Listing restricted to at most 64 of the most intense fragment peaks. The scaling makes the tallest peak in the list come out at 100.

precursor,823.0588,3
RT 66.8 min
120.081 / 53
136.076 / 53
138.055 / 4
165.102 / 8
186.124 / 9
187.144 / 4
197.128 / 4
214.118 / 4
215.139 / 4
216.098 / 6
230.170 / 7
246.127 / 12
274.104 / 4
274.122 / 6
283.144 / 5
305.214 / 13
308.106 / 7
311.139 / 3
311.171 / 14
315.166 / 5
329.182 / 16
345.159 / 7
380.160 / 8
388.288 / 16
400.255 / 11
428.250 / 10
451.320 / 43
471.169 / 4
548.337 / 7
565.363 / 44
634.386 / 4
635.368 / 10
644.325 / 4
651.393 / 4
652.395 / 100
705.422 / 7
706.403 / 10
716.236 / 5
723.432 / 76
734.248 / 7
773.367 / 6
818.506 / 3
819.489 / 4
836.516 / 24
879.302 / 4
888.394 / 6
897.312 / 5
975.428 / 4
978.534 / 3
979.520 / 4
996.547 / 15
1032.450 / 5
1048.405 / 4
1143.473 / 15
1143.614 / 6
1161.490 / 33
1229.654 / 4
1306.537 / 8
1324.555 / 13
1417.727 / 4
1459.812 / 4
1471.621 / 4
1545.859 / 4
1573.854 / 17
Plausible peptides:
1. ITNVSEEDSGEYFC[Carbamidomethyl]LASNK[TMTpro] (prob. 99%)
Mods: carbamidomethylation on C14 and a TMTpro tag on K19; Elemental formula: C99[13C]7H164N24[15N]2O39S; Theoretical neutral mass: 2466.1545 Da; Error: +0.0 ppm; Share of listed intensity explained: 87%; Source protein: Neurofascin (Nfasc, P97685)
Marked peaks: 120.081 = imm(F); 136.076 = imm(Y); 186.124 = NV-CO internal; 187.144 = a2; 197.128 = b2-H2O; 214.118 = NV internal; 215.139 = b2; 216.098 = TN internal; 246.127 = C[Carbamidomethyl]L-CO internal; 274.104 = SGE internal; 274.122 = C[Carbamidomethyl]L internal; 283.144 = YF-CO internal; 305.214 = tag ion; 308.106 = FC[Carbamidomethyl] internal; 311.139 = YF internal; 311.171 = b3-H2O; 315.166 = TNV internal; 329.182 = b3; 345.159 = C[Carbamidomethyl]LA internal; 400.255 = a4; 428.250 = b4; 451.320 = y1; 471.169 = YFC[Carbamidomethyl] internal; 548.337 = y2-NH3; 565.363 = y2; 634.386 = y3-H2O; 635.368 = y3-NH3; 644.325 = b6; 652.395 = y3; 705.422 = y4-H2O; 706.403 = y4-NH3; 723.432 = y4; 773.367 = b7; 818.506 = y5-H2O; 819.489 = y5-NH3; 836.516 = y5; 888.394 = b8; 975.428 = b9; 978.534 = y6-H2O; 979.520 = y6-NH3; 996.547 = y6; 1032.450 = b10; 1143.473 = b11-H2O; 1143.614 = y7; 1161.490 = b11; 1306.537 = b12-H2O; 1324.555 = b12; 1471.621 = b13

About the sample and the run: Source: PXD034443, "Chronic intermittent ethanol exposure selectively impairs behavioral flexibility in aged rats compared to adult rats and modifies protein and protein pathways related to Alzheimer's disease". Source organism: Rattus norvegicus. Young adult (8 weeks) and aged (70 weeks) rats received ethanol or water by gavage every other day ten times, then were tested for spatial memory and behavioral flexibility. Hippocampal proteomes and phosphoproteomes were compared between ethanol- and water-treated rats within each age group using TMTpro multiplexing, with one plex per age group fractionated into many runs. The digesting enzyme was trypsin. Data acquired on Q Exactive HF.